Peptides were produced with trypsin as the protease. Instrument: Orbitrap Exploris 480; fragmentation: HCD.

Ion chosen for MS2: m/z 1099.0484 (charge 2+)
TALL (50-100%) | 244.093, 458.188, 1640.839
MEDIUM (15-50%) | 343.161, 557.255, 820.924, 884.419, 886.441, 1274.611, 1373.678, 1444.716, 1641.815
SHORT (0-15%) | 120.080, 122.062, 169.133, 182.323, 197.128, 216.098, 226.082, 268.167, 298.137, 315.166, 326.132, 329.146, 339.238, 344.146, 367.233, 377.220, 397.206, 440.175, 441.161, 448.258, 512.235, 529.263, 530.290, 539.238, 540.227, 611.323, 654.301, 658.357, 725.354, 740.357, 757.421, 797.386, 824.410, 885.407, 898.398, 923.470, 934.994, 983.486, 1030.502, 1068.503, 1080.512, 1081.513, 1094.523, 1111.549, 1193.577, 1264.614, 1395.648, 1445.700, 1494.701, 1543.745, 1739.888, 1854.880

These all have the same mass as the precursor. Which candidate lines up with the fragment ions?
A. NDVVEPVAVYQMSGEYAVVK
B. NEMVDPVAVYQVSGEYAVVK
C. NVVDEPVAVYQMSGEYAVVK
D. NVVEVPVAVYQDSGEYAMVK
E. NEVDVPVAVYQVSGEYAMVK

Answer: E
How many b and y ions match? 13 for A, 1 for B, 11 for C, 6 for D and 21 for E.

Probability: 0.99
Fragment matches: internal-VP-CO (169.133); internal-VP (197.128); a2 (216.098); b2-H2O (226.082); b2 (244.093); internal-PVA (268.167); a3 (315.166); b3-NH3 (326.132); b3 (343.161); internal-EVD (344.146); internal-VPVA (367.233); y3 (377.220); b4-H2O (440.175); b4-NH3 (441.161); y4 (448.258); b4 (458.188); a5 (529.263); b5-NH3 (540.227); b5 (557.255); y5 (611.323); b6 (654.301); internal-PVAVYQ (658.357); y6 (740.357); y7 (797.386); y15^2 (820.924); b8 (824.410); y8 (884.419); b9 (923.470); y9 (983.486); y10-NH3 (1094.523); y10 (1111.549); y11 (1274.611); y12 (1373.678); y13 (1444.716); y15 (1640.839); y16 (1739.888)